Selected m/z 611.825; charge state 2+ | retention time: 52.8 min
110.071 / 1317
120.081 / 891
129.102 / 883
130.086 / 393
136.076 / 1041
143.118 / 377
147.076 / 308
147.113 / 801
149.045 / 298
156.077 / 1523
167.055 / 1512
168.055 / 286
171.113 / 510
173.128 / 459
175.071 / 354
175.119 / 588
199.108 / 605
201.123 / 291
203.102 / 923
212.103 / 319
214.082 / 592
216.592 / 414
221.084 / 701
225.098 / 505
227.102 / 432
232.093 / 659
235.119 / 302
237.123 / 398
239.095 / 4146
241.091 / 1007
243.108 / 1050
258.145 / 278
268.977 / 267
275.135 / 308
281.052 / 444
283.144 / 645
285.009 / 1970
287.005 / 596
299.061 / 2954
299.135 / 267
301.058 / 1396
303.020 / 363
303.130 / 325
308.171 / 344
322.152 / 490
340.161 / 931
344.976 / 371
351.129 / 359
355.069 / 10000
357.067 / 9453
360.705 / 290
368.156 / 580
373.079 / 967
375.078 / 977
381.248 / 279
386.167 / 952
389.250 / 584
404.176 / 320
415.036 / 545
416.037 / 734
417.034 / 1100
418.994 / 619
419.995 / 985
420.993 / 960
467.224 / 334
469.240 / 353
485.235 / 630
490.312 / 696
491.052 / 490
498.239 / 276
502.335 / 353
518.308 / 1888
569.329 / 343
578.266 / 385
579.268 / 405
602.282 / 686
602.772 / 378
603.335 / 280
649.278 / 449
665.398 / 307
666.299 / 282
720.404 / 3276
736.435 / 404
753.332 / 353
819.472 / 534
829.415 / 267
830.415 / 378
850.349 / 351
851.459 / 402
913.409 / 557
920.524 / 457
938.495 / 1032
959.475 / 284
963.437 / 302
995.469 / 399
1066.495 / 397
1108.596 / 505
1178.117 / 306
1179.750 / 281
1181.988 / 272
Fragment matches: y2 203.102; y3 340.161; y7 720.404; y7 2+ 360.705; y8 819.472; y9 920.524; b2 175.071; b3 232.093; b4 303.130; b5 404.176; y3-H2O 322.152; b3-H2O 214.082; b5-H2O 386.167; b6-H2O 485.235; a2 147.076; a4 275.135; imm. H 110.071
Call: SSGATVPIGIHPS (prob. 90%)
Modified residues: none
Elemental formula: C53H87N15O18
Theoretical neutral mass: 1221.6354 Da
Matched intensity: 15%
Cleavages seen: 7 of 12
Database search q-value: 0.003
From protein: Ribosomal protein l24 (A0A0F7SYS0)
Protein's organism: Phaffia rhodozyma
Peptide ends: one end was not made by the enzyme

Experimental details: This one is from Phaffia rhodozyma. Proteins were extracted from 12 h cultures in urea buffer, alkylated with iodoacetamide, digested with trypsin and desalted on C18. K-ε-GG peptides were enriched by antibody. Analysis used nanoLC C18 on a Q Exactive HF-X in positive mode, DDA top20 with HCD. Sample conditions: strain: CBS 6938; genotype: wild type; material: cells; time: 12 h culture; extract: K-ε-GG ubiquitin remnant peptide enrichment. Peptides were produced with trypsin as the protease. MS instrument: Q Exactive HF-X | fragmentation: HCD.